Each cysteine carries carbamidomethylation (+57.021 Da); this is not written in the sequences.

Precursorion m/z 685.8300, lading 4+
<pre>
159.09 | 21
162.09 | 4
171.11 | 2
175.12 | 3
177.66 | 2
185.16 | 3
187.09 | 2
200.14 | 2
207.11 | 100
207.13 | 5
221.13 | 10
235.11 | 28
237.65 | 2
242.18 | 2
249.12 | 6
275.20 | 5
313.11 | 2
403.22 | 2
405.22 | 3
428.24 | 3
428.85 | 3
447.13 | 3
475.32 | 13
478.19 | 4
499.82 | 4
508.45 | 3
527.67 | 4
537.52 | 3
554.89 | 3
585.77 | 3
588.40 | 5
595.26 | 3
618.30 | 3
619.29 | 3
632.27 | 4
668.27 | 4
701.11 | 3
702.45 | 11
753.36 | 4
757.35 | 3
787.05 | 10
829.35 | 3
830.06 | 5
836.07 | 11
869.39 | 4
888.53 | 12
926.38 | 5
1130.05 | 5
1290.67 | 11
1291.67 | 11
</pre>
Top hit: SFFTDDDKQDHLSWEWNLSIKK picked at isotope +1
Probability: 0.80
Next best: SFFTDDDKQ[Deamidated]DHLSWEWNLSIKK (prob. 0.10)
Protein match: Rho GDP-dissociation inhibitor 2 (ARHGDIB, P52566) | Residues: 176-197 | Precursor neutral mass: 2739.291 Da (M+1 peak)
Peak identities (best match):
m/z 275.20: y2 +KK
m/z 475.32: y4 +SI
m/z 588.40: y5 +L
m/z 702.45: y6 +N
m/z 888.53: y7 +W
m/z 1290.67: y10 +SWE
m/z 235.11: b2 +SF
m/z 926.38: b15++
m/z 207.11: a2
m/z 221.13: internal-FT-CO
m/z 242.18: internal-IK
m/z 249.12: internal-FT
m/z 447.13: internal-TDDD
m/z 159.09: imm W
m/z 1291.67: y10 M+1

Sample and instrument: Species sampled: Homo sapiens. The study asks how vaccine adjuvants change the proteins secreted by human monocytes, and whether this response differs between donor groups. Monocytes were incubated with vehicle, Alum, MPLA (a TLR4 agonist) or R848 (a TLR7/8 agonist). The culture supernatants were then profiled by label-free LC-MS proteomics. Digestion enzyme: trypsin. For these spectra the fragmentation method was HCD.